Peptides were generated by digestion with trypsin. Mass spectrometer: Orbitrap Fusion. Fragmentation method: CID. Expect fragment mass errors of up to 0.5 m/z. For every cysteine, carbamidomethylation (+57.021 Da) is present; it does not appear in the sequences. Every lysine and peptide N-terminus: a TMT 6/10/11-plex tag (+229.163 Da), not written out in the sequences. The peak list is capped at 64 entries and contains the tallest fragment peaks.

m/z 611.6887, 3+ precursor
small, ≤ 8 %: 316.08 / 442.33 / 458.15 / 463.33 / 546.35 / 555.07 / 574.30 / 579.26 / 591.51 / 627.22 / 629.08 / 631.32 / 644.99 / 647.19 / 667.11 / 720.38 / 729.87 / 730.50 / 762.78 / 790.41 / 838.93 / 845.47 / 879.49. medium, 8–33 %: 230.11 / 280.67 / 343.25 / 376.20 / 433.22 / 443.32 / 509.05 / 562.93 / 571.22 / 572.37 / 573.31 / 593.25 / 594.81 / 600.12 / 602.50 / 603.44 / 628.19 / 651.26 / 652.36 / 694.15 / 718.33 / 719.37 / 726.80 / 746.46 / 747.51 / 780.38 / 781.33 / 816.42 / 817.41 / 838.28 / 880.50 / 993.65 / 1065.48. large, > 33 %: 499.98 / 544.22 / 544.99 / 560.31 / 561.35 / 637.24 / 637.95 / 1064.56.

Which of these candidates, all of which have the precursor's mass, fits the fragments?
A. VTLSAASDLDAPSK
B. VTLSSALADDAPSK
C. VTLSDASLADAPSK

The answer is C. Count the b and y ions that match: 8 for A, 8 for B and 12 for C.

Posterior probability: 0.99
Fragment matches: y3++ at 280.67, y1+ at 376.20, b7-H2O++ at 443.32, y2+ at 463.33, b8-H2O++ at 499.98, b8++ or y8++ at 509.05, b9++ at 544.22, y3+ at 560.31, y3+ M+1 at 561.35, y4+ at 631.32, b11++ at 637.24, y5+ at 746.46, y5+ M+1 at 747.51, b6+ at 816.42, y6+ at 817.41